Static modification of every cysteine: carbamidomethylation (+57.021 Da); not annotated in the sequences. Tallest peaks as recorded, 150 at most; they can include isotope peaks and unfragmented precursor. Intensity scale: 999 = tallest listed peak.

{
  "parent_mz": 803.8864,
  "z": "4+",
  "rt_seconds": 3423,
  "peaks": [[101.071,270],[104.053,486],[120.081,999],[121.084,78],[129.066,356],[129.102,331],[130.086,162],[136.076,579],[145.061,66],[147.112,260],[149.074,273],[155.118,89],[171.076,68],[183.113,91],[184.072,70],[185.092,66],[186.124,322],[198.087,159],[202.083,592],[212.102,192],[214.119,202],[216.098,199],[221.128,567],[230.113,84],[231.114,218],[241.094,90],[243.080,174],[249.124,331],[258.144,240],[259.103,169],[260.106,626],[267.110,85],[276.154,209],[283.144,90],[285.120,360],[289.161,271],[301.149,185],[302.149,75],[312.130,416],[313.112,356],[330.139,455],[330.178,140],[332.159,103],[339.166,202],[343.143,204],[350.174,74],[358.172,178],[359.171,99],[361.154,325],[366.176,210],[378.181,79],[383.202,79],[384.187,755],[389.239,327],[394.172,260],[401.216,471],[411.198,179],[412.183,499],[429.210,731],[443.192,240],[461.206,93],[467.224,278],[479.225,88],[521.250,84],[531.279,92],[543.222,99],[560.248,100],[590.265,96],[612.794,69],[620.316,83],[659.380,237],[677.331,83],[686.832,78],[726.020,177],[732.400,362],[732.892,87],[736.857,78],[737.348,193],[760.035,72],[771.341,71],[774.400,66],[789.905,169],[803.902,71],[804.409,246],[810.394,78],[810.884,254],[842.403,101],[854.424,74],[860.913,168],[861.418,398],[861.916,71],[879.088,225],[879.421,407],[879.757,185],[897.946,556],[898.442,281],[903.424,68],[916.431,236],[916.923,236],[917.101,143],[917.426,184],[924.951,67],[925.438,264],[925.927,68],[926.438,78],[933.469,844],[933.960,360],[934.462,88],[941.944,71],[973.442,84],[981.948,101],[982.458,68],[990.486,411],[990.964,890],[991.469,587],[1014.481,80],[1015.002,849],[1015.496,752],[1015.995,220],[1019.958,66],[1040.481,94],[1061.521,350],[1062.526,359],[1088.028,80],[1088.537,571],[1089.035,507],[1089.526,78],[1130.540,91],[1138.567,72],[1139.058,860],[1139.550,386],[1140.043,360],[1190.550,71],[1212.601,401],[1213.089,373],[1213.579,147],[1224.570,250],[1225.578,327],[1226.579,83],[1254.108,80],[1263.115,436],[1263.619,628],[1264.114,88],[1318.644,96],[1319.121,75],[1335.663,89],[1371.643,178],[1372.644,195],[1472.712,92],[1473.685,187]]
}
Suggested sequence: AGSNVMQTFTFYASEDKLEN(deam)RGNYVLEK (confidence 0.50); AGSNVMQTFTFYASEDKLENRGN(deam)YVLEK (confidence 0.40)
Observed mass: 3211.516 Da
Identified fragments under the best match: 101.07 a2; 104.05 M immonium; 120.08 F immonium; 121.08 F immonium isotope; 129.07 b2; 129.10 y1-18; 130.09 y1-17; 136.08 Y immonium; 145.06 internal-GS; 147.11 y1; 184.07 internal-SN-18; 186.12 internal-NV-28; 198.09 b3-18; 202.08 internal-SN; 212.10 internal-QT-18; 214.12 internal-NV; 216.10 b3; 221.13 internal-TF-28; 230.11 internal-QT; 231.11 internal-TF-18; 241.09 internal-GSN-18; 249.12 internal-TF; 258.14 y2-18; 259.10 internal-GSN; 260.11 internal-MQ; 276.15 y2; 301.15 internal-SNV; 312.13 b4-18; 313.11 b4-17; 330.14 b4; 343.14 internal-MQT-18; 358.17 internal-GSNV; 361.15 internal-MQT; 389.24 y3; 401.22 a5; 411.20 b5-18; 412.18 b5-17; 429.21 b5; 543.22 b6-17; 560.25 b6; 726.02 y18^3; 732.40 y12^2; 771.34 b8-18; 789.91 y13^2; 842.40 y21^3; 854.42 y14^2; 897.95 y15^2; 898.44 y15^2 isotope; 933.47 y16^2; 1015.00 y17^2; 1015.50 y17^2 isotope; 1016.00 y17^2 2nd isotope; 1088.54 y18^2; 1089.04 y18^2 isotope; 1130.54 y19-17^2; 1139.06 y19^2; 1139.55 y19^2 isotope; 1140.04 y19^2 2nd isotope; 1212.60 y20^2; 1224.57 b22^2; 1254.11 y21-18^2; 1263.12 y21^2; 1263.62 y21^2 isotope; 1264.11 y21^2 2nd isotope; 1318.64 y11-17

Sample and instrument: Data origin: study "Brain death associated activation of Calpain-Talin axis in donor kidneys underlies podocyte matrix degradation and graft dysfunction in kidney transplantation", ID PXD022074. Origin (species): Homo sapiens. Biopsies homogenised in RIPA with inhibitors; pools of five per outcome separated by SDS-PAGE, lanes cut into horizontal slices, in-gel reduction, alkylation and trypsin digestion; nano-UHPLC-MS/MS on Q Exactive HF, label-free. Recorded for this sample: run type: fraction series; material: kidney cortex biopsy, pooled; fraction: gel slice 14. Protease used: trypsin. The data come from Q Exactive HF.